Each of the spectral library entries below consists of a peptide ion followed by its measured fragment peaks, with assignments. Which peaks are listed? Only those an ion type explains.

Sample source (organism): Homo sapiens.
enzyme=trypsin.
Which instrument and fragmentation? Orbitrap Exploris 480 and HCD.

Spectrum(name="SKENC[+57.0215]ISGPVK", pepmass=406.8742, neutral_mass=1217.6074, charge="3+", msms=[(129.101, 80, "y1-H2O"), (130.085, 35, "y1-NH3"), (133.042, 23, "imm. C(cam)"), (147.112, 57, "y1"), (173.090, 5, "b3^2"), (216.133, 15, "b2"), (221.103, 6, "b4-H2O^2"), (224.104, 4, "int(SGP-H2O)"), (230.112, 5, "b4^2"), (242.112, 22, "int(SGP)"), (246.180, 5, "y2"), (254.148, 5, "int(GPV)"), (310.129, 7, "b5^2"), (327.167, 7, "b3-H2O"), (341.181, 12, "int(SGPV)"), (343.233, 22, "y3"), (345.173, 6, "b3"), (386.111, 6, "int(ENC[+57.0215]-H2O)"), (400.252, 24, "y4"), (404.121, 7, "int(ENC[+57.0215])"), (442.197, 5, "b4-NH3"), (459.214, 14, "b4"), (487.285, 100, "y5"), (528.239, 8, "b10-NH3^2"), (600.370, 8, "y6"), (601.240, 4, "b5-H2O"), (602.217, 11, "b5-NH3"), (619.244, 21, "b5")])
Confidence in the match: very strong

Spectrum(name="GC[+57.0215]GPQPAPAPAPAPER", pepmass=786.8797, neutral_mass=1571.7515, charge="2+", msms=[(127.086, 3, "int(GP-CO)"), (141.101, 2, "int(PA-CO)"), (155.080, 4, "int(GP)"), (169.096, 5, "int(PA)"), (175.118, 9, "y1"), (198.122, 2, "int(PQ-CO)"), (218.059, 4, "b2"), (226.118, 17, "int(PQ)"), (275.080, 5, "b3"), (283.138, 16, "int(GPQ)"), (315.111, 2, "int(C[+57.0215]GP)"), (337.186, 4, "int(PAPA)"), (394.204, 2, "int(PQPA)"), (401.214, 9, "y3"), (443.170, 6, "int(C[+57.0215]GPQ)"), (453.242, 5, "y9^2"), (482.179, 2, "b5-H2O"), (483.160, 8, "b5-NH3"), (500.187, 8, "b5"), (537.289, 3, "y11^2"), (569.301, 14, "y5"), (641.330, 4, "y13-NH3^2"), (651.263, 3, "b7-NH3"), (668.277, 9, "b7"), (737.389, 28, "y7"), (808.421, 4, "y8"), (836.374, 3, "b9"), (905.478, 69, "y9"), (976.522, 8, "y10"), (1004.460, 2, "b11"), (1073.569, 100, "y11"), (1184.593, 5, "y12-NH3"), (1201.630, 2, "y12"), (1298.680, 3, "y13"), (1355.702, 4, "y14")])
Confidence in the match: very strong

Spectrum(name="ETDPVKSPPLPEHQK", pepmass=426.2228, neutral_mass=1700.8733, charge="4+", msms=[(110.071, 31, "imm. H"), (129.102, 68, "y1-H2O"), (130.086, 10, "y1-NH3"), (147.112, 21, "y1"), (213.085, 10, "b2-H2O"), (231.096, 4, "b2"), (257.160, 5, "y2-H2O"), (258.142, 9, "y2-NH3"), (275.170, 6, "y2"), (282.144, 3, "int(SPP)"), (313.187, 3, "int(KSP)"), (315.843, 5, "y8^3"), (319.665, 32, "y5^2"), (325.222, 7, "int(PVK)"), (328.114, 6, "b3-H2O"), (364.159, 13, "int(PEH)"), (370.182, 4, "b7-H2O^2"), (412.227, 21, "y3"), (440.249, 5, "int(DPVK)"), (473.260, 15, "y8^2"), (492.216, 10, "int(PEHQ)"), (509.302, 7, "int(PVKSP)"), (523.261, 6, "y4-H2O"), (524.230, 16, "b5-H2O"), (541.272, 7, "y4"), (620.313, 4, "y5-H2O"), (621.300, 6, "y5-NH3"), (638.321, 100, "y5"), (652.323, 3, "b6-H2O"), (739.356, 16, "b7-H2O"), (751.404, 7, "y6"), (848.456, 12, "y7")])
Confidence in the match: very strong

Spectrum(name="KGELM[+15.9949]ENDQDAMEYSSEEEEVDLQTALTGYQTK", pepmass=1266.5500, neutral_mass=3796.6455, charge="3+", msms=[(129.102, 28, "y1-H2O"), (136.075, 35, "imm. Y"), (147.112, 15, "y1"), (217.082, 13, "int(SE)"), (230.114, 10, "int(QT)"), (242.150, 11, "int(LQ)"), (248.159, 37, "y2"), (259.092, 24, "int(EE)"), (358.206, 18, "y3-H2O"), (359.189, 20, "y3-NH3"), (370.123, 15, "int(EEE-H2O)"), (376.216, 29, "y3"), (388.133, 19, "int(EEE)"), (428.255, 9, "b4"), (433.158, 11, "int(SSEE)"), (450.199, 12, "int(TGYQ)"), (539.280, 27, "y4"), (588.744, 25, "b10^2"), (596.303, 71, "y5"), (624.266, 25, "b11^2"), (689.792, 8, "b12^2"), (697.348, 100, "y6"), (754.291, 19, "b13^2"), (810.435, 63, "y7"), (818.357, 11, "b7"), (881.469, 46, "y8"), (933.386, 13, "b8"), (982.513, 67, "y9"), (1061.454, 16, "b9"), (1093.558, 26, "y10-NH3"), (1110.575, 51, "y10"), (1176.474, 20, "b10"), (1223.663, 40, "y11"), (1247.511, 25, "b11"), (1338.677, 61, "y12"), (1378.564, 29, "b12"), (1437.777, 24, "y13"), (1507.625, 29, "b13"), (1670.683, 20, "b14")])
Confidence in the match: very strong

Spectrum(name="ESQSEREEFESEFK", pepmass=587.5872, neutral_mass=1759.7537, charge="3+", msms=[(120.080, 100, "imm. F"), (129.102, 76, "y1-H2O"), (130.085, 28, "y1-NH3"), (147.112, 52, "y1"), (189.086, 14, "a2"), (199.070, 23, "b2-H2O"), (217.080, 11, "b2"), (276.169, 8, "y2-H2O"), (294.180, 51, "y2"), (327.129, 10, "b3-H2O"), (328.113, 5, "b3-NH3"), (405.208, 6, "y3-H2O"), (510.254, 21, "y4"), (600.779, 8, "y9^2"), (621.286, 6, "y5-H2O"), (639.294, 17, "y5"), (656.299, 6, "y10-H2O^2"), (665.301, 14, "y10^2"), (699.815, 6, "y11-H2O^2"), (700.312, 9, "y11-H2O^2+i"), (708.814, 43, "y11^2"), (764.332, 16, "y12-NH3^2"), (772.844, 7, "y12^2"), (773.343, 8, "y12^2+i"), (786.366, 13, "y6"), (816.365, 7, "y13^2"), (828.349, 6, "b7-H2O"), (957.382, 11, "b8-H2O"), (1105.448, 6, "b9-NH3"), (1234.492, 7, "b10-NH3")])
Confidence in the match: very strong

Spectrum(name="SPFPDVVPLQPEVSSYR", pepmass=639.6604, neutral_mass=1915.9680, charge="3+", msms=[(120.080, 39, "imm. F"), (136.075, 20, "imm. Y"), (157.096, 5, "a2"), (175.118, 22, "y1"), (185.091, 5, "b2"), (312.154, 15, "int(PDV)"), (326.169, 4, "int(PEV)"), (339.201, 15, "int(PLQ)"), (410.204, 4, "y7-H2O^2"), (411.221, 10, "int(PDVV)"), (419.206, 18, "y7^2"), (474.230, 7, "y8-H2O^2"), (512.241, 12, "y4"), (556.271, 6, "int(PFPDV)"), (611.313, 27, "y5"), (615.305, 4, "a6"), (643.305, 16, "b6"), (742.373, 49, "b7"), (819.396, 4, "y7-H2O"), (837.405, 100, "y7"), (948.435, 6, "y8-NH3"), (952.508, 7, "b9"), (965.458, 8, "y8")])
Confidence in the match: very strong